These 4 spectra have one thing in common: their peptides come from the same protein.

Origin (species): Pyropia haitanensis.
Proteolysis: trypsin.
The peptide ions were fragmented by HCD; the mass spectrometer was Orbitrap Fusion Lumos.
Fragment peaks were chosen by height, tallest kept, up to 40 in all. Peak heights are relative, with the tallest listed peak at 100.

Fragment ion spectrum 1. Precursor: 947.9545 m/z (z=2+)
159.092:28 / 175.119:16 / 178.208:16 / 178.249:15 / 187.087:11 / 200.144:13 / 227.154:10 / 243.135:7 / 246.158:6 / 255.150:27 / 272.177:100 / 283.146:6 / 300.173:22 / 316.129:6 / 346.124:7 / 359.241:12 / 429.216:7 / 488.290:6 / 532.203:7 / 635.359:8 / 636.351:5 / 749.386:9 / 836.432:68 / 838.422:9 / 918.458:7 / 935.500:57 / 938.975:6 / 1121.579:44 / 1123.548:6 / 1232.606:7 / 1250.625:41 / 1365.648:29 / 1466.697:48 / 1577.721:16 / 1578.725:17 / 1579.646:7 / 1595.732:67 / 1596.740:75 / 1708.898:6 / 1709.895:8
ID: WIETDEWVSNFELAR - confident, 99%
Fragment annotation: [(272.177, "a2"), (1596.740, "y13 13C"), (836.432, "y7"), (1595.732, "y13"), (935.500, "y8"), (1466.697, "y12"), (1121.579, "y9"), (1250.625, "y10"), (1365.648, "y11"), (159.092, "imm(W)"), (300.173, "b2"), (1578.725, "y13-NH3"), (175.119, "y1"), (1577.721, "y13-H2O"), (359.241, "y3"), (635.359, "y5"), (1232.606, "y10-H2O"), (243.135, "internal IE"), (429.216, "b3"), (532.203, "internal TDEW"), (346.124, "internal ETD"), (316.129, "internal EW"), (488.290, "y4"), (246.158, "y2")]

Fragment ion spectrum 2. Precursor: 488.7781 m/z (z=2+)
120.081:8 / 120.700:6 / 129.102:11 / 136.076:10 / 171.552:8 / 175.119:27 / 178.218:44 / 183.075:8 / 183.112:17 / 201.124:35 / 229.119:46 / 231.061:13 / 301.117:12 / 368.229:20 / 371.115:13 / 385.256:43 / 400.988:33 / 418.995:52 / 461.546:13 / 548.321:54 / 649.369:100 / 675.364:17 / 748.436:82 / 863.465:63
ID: LDVTYPIR - confident, 99%
Fragment annotation: [(649.369, "y5"), (748.436, "y6"), (863.465, "y7"), (548.321, "y4"), (229.119, "b2"), (385.256, "y3"), (201.124, "a2"), (175.119, "y1"), (368.229, "y3-NH3"), (136.076, "imm(Y)")]

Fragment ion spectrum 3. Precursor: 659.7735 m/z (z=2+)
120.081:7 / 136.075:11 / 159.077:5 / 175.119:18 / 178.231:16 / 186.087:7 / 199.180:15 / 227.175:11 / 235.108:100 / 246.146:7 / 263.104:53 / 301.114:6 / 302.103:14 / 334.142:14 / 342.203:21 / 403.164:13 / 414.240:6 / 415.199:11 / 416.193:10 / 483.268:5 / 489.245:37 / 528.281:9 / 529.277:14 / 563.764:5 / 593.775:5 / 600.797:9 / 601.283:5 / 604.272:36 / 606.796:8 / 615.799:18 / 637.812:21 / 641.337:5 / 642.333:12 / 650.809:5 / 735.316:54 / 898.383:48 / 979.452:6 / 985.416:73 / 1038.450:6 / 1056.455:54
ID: DFASYMDAQDR - confident, 99%
Fragment annotation: [(235.108, "a2"), (985.416, "y8"), (735.316, "y6"), (1056.455, "y9"), (263.104, "b2"), (898.383, "y7"), (489.245, "y4"), (604.272, "y5"), (175.119, "y1"), (334.142, "b3"), (403.164, "b4-H2O"), (136.075, "imm(Y)"), (120.081, "imm(F)"), (1038.450, "y9-H2O"), (159.077, "internal AS")]

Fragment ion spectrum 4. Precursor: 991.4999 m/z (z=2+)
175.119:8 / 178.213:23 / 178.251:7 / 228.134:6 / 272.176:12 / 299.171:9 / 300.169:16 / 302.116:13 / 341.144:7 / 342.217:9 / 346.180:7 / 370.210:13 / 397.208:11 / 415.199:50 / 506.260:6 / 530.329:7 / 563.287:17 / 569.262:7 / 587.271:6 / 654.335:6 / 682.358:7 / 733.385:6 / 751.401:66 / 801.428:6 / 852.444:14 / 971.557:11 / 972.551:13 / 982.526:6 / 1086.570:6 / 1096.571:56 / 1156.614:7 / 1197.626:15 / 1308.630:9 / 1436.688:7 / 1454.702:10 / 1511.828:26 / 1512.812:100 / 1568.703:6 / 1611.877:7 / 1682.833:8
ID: IWDIEQTPFTPGSISYK - confident, 99%
Fragment annotation: [(751.401, "y7"), (1096.571, "y10"), (415.199, "b3"), (300.169, "b2"), (1197.626, "y11"), (852.444, "y8"), (302.116, "internal WD"), (272.176, "a2"), (397.208, "y3"), (1454.702, "y13"), (1308.630, "y12-NH3"), (1682.833, "y15"), (1436.688, "y13-H2O"), (733.385, "y7-H2O"), (654.335, "y6")]

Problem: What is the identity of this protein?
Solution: Uncharacterized protein (I4F81_011762, A0ACC3CG76, Pyropia yezoensis).

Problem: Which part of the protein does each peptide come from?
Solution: LDVTYPIR (231-238), WIETDEWVSNFELAR (534-548), DFASYMDAQDR (809-819), IWDIEQTPFTPGSISYK (857-873).

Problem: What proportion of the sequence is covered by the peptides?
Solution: 6% of the protein: 51 of 883 residues.